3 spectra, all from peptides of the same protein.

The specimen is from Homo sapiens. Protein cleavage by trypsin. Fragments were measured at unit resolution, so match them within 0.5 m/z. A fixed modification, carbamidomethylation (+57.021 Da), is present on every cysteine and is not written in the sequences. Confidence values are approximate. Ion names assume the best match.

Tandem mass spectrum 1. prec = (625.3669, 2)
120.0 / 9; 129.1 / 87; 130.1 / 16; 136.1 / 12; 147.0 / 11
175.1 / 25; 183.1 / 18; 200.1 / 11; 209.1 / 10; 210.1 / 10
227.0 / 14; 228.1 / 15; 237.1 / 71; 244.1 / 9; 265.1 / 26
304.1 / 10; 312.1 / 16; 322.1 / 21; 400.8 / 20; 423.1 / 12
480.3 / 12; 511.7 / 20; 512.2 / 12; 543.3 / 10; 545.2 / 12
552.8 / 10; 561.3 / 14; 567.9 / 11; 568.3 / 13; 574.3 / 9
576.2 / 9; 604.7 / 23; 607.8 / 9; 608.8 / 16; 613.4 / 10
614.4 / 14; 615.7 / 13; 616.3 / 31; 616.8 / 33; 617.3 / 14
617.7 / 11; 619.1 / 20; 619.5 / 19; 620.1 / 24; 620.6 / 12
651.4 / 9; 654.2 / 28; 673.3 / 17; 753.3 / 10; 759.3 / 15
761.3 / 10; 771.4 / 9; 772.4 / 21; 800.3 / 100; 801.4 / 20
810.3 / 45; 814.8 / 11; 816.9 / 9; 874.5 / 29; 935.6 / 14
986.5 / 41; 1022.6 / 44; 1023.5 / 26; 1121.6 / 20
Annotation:
ion	m/z
y1 +R	175.1
y2 +E	304.1
y4 +LK	545.2
y5 +Q	673.3
y6 +V	772.4
y7 +Y	935.6
y8 +S	1022.6
y9 +V	1121.6
y9^2	561.3
b2 +KV	228.1
a2	200.1
parent-18^2	616.8
immonium Y	136.1
y8 13C	1023.5
Call: KVSYVQLKER (confidence 99%)

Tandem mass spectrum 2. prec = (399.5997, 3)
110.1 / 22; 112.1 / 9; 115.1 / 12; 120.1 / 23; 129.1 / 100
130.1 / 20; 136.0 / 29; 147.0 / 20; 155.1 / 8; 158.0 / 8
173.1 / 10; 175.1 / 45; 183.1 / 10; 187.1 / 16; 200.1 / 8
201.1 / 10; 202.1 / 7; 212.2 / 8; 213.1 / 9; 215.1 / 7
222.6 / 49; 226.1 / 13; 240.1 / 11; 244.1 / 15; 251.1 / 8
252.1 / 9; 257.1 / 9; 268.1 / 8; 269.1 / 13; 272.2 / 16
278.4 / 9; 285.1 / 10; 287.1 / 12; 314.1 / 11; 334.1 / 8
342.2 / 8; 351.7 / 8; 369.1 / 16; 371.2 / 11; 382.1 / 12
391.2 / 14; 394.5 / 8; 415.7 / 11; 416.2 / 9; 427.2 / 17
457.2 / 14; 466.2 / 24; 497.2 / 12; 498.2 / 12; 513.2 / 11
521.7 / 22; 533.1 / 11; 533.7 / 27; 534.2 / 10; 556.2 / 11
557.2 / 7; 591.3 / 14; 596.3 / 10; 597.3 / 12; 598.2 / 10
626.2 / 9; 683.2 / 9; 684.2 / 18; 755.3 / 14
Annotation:
ion	m/z
y1 +R	175.1
y2 +P	272.2
y4 +LK	513.2
y7^2 +IVQ	427.2
b4	457.2
b5 +V	556.2
Call: SKKIVQLKPR (confidence 98%)

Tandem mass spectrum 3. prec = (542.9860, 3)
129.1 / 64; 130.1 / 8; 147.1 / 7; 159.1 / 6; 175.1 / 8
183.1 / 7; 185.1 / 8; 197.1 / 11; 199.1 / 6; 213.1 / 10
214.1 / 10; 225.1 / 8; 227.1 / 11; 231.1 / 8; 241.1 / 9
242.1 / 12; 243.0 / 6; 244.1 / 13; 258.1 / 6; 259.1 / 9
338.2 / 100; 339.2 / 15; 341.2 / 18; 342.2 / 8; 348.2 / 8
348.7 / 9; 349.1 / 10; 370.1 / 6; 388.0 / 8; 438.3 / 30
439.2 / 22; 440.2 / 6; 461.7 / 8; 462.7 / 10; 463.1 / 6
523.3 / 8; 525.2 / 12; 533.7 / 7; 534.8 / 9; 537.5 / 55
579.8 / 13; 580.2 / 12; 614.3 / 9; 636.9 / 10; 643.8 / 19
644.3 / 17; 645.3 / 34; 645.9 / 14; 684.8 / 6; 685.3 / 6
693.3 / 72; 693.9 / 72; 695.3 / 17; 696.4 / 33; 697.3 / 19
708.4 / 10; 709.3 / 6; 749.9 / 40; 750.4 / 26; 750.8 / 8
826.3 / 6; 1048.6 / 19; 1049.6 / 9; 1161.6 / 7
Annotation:
ion	m/z
y1 +R	175.1
y2 +Y	338.2
y3^2 +D	227.1
y8^2	523.3
y9^2 +L	579.8
y10^2 +Q	643.8
y11^2 +V	693.3
y11^3	462.7
y12^2 +I	749.9
b2 +KI	242.1
b3 +V	341.2
b11^2	645.3
b2-17	225.1
a2	214.1
Call: KIVQLKPRNPDYR (confidence 99%)

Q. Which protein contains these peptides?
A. Desmoplakin (DSP, P15924).